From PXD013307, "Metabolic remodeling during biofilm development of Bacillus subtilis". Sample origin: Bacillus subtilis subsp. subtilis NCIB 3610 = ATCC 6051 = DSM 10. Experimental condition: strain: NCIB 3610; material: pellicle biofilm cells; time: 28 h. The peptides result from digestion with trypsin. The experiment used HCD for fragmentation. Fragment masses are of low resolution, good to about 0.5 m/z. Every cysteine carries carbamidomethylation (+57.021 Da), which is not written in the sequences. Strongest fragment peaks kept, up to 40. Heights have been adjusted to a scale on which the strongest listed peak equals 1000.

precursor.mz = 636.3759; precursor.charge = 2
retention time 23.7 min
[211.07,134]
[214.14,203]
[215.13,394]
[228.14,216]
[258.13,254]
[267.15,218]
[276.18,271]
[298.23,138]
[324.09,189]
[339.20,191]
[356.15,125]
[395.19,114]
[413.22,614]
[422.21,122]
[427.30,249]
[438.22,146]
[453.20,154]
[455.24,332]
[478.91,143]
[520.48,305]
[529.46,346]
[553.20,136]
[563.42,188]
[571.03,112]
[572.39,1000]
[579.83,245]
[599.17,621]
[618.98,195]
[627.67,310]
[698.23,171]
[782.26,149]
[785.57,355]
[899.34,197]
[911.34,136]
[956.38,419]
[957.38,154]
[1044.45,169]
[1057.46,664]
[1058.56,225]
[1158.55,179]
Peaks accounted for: 211.07 b2-NH3, 228.14 b2, 339.20 b3-H2O, 453.20 b4-NH3, 455.24 y4-H2O, 563.42 b10²⁺, 599.17 b5, 627.67 precursor-H2O²⁺, 782.26 b7-NH3, 1044.45 y9
Call: AREIEISGIRK 90%
Modified residues: none; Molecular formula: C54H98N18O17; Monoisotopic mass: 1270.7357 Da; Error: +1.2 ppm; Matched intensity: 24%; Cleavages seen: 3 of 10; Source protein: Probable N-acetyl-LL-diaminopimelate aminotransferase (dapX, P16524); Order not fixed by the main ion series: A1-R2, E3-E5, I6-R10